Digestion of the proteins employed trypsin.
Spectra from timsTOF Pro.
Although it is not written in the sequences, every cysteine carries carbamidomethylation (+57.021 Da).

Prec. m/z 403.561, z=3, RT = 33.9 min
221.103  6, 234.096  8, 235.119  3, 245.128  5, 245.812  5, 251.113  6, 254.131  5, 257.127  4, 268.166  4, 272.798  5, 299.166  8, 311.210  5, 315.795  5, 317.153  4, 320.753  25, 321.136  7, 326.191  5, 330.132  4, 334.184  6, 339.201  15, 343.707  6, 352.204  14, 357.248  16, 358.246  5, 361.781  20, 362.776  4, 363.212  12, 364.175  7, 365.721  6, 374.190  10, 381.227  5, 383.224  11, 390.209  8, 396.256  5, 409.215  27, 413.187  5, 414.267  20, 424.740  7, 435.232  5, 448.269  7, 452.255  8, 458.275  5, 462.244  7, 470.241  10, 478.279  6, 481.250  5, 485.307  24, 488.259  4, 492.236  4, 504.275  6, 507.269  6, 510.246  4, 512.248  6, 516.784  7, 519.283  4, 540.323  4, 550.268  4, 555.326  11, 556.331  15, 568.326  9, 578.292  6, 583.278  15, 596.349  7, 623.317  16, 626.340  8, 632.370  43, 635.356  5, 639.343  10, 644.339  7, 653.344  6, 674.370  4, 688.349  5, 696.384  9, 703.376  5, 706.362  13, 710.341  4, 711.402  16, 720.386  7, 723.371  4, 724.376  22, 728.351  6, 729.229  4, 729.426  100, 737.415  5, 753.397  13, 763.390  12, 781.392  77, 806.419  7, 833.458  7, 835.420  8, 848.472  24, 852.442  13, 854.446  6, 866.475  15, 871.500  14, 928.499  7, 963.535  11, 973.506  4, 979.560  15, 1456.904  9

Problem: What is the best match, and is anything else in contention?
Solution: AGTLHPFAGPIK [very strong]

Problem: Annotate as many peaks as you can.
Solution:
m/z 729.426: y7
m/z 632.370: y6
m/z 409.215: internal GTLH
m/z 485.307: y5
m/z 724.376: b7
m/z 414.267: y4
m/z 357.248: y3
m/z 339.201: internal AGPI
m/z 866.475: y8
m/z 979.560: y9
m/z 706.362: b7-H2O
m/z 852.442: b9
m/z 470.241: internal PFAGP
m/z 696.384: a7
m/z 462.244: b5-H2O
m/z 396.256: y4-H2O
m/z 268.166: internal GPI

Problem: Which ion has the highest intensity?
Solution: m/z 729.426 is y7: the last 7 residues (PFAGPIK), charge 1+.

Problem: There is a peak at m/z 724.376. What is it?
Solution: m/z 724.376 is identified as b7, representing the first 7 residues (AGTLHPF), charge 1+.

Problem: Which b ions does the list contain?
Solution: b7 and b9.